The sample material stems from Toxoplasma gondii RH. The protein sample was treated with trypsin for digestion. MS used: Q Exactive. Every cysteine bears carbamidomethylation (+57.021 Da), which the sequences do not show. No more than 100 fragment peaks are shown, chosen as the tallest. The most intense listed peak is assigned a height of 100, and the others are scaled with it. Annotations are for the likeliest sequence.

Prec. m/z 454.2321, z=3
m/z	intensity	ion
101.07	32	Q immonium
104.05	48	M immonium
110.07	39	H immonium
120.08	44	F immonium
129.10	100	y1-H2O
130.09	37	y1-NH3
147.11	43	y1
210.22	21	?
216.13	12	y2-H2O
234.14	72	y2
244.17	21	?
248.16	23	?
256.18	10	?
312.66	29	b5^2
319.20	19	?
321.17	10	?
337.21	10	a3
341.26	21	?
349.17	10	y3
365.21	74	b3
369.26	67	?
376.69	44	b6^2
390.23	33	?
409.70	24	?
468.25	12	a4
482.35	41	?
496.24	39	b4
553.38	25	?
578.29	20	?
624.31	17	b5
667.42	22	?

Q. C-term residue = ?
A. K (lysine).

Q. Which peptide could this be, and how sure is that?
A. RAHMQQLFDSK
Probability correct: 99%
Probably co-isolated: RVLIANNGMAATK (3+, m/z 453.59): 248.16 [y2]; 256.18 [b2]; 319.20 [y3]; 369.26 [b3]; 390.23 [y4]; 482.35 [b4]; 553.38 [b5]; 578.29 [y6]